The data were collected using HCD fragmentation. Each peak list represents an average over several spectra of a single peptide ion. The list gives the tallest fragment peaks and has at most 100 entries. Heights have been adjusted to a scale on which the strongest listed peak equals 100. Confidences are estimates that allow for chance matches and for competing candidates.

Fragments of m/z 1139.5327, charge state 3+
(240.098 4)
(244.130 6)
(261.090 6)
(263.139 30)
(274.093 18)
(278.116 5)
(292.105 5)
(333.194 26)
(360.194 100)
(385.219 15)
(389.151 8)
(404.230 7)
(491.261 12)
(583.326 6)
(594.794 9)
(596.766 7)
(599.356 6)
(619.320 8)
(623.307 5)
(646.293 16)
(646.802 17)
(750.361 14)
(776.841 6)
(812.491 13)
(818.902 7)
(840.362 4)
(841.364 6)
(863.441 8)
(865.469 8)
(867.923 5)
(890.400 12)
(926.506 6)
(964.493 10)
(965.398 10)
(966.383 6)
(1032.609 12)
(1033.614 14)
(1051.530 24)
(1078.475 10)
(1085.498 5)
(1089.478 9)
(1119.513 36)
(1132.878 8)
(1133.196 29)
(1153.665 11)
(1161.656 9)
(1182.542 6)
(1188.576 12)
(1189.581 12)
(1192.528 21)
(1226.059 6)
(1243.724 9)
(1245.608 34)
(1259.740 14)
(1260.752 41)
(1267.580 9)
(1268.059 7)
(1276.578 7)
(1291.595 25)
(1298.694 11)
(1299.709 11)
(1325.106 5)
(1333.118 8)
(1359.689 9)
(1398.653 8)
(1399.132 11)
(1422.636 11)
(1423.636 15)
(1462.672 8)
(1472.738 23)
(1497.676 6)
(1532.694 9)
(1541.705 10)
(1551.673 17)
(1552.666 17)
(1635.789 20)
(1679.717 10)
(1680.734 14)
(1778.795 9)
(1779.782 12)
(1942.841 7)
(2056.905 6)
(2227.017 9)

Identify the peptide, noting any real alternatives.
1. RLDTLC(+57.02)ELNVME(+79.97)QVYNLGHSTIMQSAWK: confident

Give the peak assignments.
m/z 333.194: y2
m/z 385.219: b3
m/z 404.230: y3
m/z 491.261: y4
m/z 594.794: y10^2+
m/z 599.356: b5
m/z 619.320: y5
m/z 623.307: y11^2+
m/z 750.361: y6
m/z 863.441: y7
m/z 867.923: y15^2+
m/z 964.493: y8
m/z 1051.530: y9
m/z 1188.576: y10
m/z 1189.581: y10 M+1
m/z 1245.608: y11
m/z 1325.106: b22-18^2+
m/z 1472.738: y13
m/z 1635.789: y14

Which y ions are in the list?
y2, y3, y4, y5, y6, y7, y8, y9, y10, y11, y13, y14 and y15.

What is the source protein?
Carbonic anhydrase 2 (can, P61517), residues 142 to 169.